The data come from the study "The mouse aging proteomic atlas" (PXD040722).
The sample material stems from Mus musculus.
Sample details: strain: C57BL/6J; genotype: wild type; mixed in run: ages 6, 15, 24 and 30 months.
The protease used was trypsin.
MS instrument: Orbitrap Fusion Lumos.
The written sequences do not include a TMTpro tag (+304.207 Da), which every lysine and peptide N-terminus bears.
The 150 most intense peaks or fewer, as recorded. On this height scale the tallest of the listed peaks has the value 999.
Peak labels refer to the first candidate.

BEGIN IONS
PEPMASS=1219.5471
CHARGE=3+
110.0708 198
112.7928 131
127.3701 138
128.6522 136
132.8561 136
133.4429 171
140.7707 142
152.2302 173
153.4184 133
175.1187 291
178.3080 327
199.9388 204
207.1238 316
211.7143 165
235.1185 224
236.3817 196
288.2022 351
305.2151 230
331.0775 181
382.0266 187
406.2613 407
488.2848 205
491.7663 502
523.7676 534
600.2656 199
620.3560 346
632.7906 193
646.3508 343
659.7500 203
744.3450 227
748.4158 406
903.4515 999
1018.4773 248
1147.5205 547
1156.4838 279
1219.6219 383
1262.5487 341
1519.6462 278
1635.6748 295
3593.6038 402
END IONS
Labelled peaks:
- 175.12: y1
- 288.20: y2
- 488.28: y4
- 646.35: y6
- 903.45: y9
- 1018.48: y10
- 1147.52: y11
- 1262.55: y12
- 1519.65: y14
- 1156.48: y21²⁺
- 406.26: b1
- 523.77: b7²⁺
- 748.42: b5-CH4SO
- 207.12: int(PH-CO)
- 235.12: int(PH)
- 110.07: imm. H
- 305.22: cleaved tag
Proposed peptides: {"TAM[Oxidation]STPHVAEPAENEHDEQDEN[Deamidated]GAEASAELR": "leaning, 65%", "TAMSTP[Oxidation]HVAEPAENEHDEQDEN[Deamidated]GAEASAELR": "doubtful, 20%"}
The site of the modification is ambiguous.
Source protein: Moesin (Msn, P26041); Measured neutral mass: 3655.619 Da